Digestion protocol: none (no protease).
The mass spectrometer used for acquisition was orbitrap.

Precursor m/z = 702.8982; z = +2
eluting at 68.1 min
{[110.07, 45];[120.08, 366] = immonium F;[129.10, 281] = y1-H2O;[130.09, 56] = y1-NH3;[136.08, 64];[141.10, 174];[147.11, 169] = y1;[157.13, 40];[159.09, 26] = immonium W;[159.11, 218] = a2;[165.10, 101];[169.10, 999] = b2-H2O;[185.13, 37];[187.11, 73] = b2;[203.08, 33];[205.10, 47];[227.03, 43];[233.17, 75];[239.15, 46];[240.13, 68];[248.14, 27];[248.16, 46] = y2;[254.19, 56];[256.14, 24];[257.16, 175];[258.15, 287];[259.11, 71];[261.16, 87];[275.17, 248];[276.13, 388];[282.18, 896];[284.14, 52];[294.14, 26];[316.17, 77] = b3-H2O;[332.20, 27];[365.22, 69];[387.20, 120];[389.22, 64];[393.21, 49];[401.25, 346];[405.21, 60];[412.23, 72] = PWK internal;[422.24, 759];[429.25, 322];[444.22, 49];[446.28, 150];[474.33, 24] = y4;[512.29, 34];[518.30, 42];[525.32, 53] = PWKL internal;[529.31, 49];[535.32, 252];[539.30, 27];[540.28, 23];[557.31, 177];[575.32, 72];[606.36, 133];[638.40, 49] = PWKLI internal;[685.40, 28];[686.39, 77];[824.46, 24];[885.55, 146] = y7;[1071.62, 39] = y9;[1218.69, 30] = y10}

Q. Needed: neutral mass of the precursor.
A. The value is 1403.782 Da, the product of (m/z − 1.00728) and 2.

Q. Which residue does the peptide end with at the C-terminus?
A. K (lysine).

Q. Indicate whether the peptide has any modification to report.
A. No modification to report.

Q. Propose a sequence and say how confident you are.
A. SVFGEPWKLITK, 98%

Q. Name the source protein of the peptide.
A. Melanoma-associated antigen B2 (MAGEB2, O15479), residues 239 to 250.

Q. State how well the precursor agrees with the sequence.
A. The expected m/z is 702.8979, making the error +0.4 ppm.

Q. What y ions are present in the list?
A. y1, y2, y4, y7, y9 and y10.